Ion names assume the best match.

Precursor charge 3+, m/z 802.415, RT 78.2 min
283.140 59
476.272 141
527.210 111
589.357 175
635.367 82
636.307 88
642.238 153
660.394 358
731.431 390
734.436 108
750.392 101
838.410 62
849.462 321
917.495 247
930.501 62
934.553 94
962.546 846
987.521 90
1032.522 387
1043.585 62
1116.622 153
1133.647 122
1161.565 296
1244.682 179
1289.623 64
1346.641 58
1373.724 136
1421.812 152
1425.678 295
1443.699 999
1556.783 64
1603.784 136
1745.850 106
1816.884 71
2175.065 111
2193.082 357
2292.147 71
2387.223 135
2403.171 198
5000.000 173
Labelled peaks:
ion	m/z
y4	476.272
y5	589.357
y6	660.394
y7	731.431
y9	917.495
y10	1032.522
y11	1161.565
y12	1289.623
y13	1346.641
y14	1443.699
y15	1556.783
y20	2193.082
y21	2292.147
b5	635.367
b6	734.436
b7	849.462
b8	962.546
b10	1116.622
b11	1244.682
b12	1373.724
b14	1603.784
b16	1745.850
b17	1816.884
y12-H2O 2+	636.307
y14-H2O	1425.678
y20-H2O	2175.065
a8	934.553
PGQ internal	283.140
PGQED internal	527.210
PGQEDD internal	642.238
Peptide candidates:
1. IVWVHVDLPGQEDDAAALSIEK [0.99]
Modifications: none; Molecular formula: C108H169N27O35; Intensity explained: 85%; Backbone bonds with an ion: 16 of 21; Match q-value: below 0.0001; Protein: Uncharacterized protein (XAT740_LOCUS6903, A0A813XVM1); Location: 78-99; Observed mass: 2404.223 Da; Order not fixed by the main ion series: W3-H5, S19-K22

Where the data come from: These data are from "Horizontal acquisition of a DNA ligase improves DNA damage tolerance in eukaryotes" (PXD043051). Sample source (organism): Adineta vaga. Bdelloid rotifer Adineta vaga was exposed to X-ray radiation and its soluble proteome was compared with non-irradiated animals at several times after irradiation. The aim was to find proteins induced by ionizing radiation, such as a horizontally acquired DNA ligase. Sample details: material: whole animal soluble protein extract. Proteolysis was carried out with trypsin. The spectra were recorded on timsTOF Pro.